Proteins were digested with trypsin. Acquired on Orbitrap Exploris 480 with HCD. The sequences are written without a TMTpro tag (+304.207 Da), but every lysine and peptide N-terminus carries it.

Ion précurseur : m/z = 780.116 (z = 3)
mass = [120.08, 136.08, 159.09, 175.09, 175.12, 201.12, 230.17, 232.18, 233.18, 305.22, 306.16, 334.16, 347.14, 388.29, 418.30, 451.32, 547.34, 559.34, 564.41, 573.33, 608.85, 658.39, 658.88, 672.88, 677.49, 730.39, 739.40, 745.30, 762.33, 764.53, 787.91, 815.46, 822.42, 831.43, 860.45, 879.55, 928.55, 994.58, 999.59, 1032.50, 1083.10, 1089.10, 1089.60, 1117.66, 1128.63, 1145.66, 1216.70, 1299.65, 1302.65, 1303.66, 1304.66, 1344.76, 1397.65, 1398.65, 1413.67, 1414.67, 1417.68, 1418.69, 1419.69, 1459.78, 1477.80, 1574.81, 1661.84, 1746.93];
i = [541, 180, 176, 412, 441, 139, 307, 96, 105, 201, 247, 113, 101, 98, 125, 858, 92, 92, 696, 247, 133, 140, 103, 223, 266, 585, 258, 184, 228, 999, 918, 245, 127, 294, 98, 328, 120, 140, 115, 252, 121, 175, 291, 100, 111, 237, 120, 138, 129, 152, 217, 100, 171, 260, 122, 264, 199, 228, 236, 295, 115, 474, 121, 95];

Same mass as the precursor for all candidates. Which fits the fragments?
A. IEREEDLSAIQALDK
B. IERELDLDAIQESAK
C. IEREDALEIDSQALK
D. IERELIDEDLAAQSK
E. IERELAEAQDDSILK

IERELAEAQDDSILK, choice E.

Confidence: 99%
Peak assignments: 764.53 (y4+); 787.91 (b11++); 451.32 (y1+); 564.41 (y2+); 730.39 (b10++); 1574.81 (b11+); 879.55 (y5+); 1459.78 (b10+); 831.43 (b12++); 677.49 (y3+); 573.33 (b7++); 815.46 (b4-NH3+); 1145.66 (b7+); 672.88 (b9++); 305.22 (cleaved tag); 994.58 (y6+); 201.12 (internal SI); 608.85 (b8++); 822.42 (b12-H2O++); 418.30 (b1+); 1661.84 (b12+); 928.55 (b5-NH3+); 1216.70 (b8+); 999.59 (b6-NH3+); 1128.63 (b7-NH3+); 1117.66 (a7+); 1344.76 (b9+); 547.34 (b2+)